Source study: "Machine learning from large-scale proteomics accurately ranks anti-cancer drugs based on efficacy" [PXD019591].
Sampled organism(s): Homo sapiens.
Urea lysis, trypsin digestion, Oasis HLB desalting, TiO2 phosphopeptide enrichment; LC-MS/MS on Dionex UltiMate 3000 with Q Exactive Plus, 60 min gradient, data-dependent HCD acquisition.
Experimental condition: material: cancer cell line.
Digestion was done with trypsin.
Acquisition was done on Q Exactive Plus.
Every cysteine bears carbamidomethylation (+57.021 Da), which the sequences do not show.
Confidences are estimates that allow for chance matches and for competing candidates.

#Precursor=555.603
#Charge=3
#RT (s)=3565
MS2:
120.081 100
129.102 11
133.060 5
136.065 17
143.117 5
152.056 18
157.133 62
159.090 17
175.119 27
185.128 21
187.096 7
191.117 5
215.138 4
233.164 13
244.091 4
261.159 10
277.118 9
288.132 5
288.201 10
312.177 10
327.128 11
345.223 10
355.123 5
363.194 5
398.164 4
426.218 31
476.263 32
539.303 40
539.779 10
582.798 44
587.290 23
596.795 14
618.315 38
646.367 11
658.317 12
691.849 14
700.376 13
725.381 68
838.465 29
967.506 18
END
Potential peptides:
1. ALFAS[+79.9663]QELWLNHR | confident, 99%
PTMs: phosphorylation on S5 | Elemental formula: C73H110N21O22P | Calculated mass: 1663.7872 Da | Share of listed intensity explained: 69% | Bonds covered: 8 of 12 | Source protein: Zinc finger protein 574 (ZNF574, Q6ZN55) | Position in protein: 133-145 | Precursor neutral mass: 1663.787 Da | Order not fixed by the main ion series: A1-L2, F3-Q6
Peak annotations:
m/z 175.12: y1
m/z 312.18: y2
m/z 426.22: y3
m/z 539.30: y4
m/z 725.38: y5
m/z 363.19: y5++
m/z 838.47: y6
m/z 967.51: y7
m/z 185.13: b2
m/z 582.80: y9-H3PO4++
m/z 618.32: y10-H3PO4++
m/z 691.85: y11-H3PO4++
m/z 157.13: a2
m/z 233.16: internal LF-CO
m/z 261.16: internal LF
m/z 120.08: F immonium
m/z 159.09: W immonium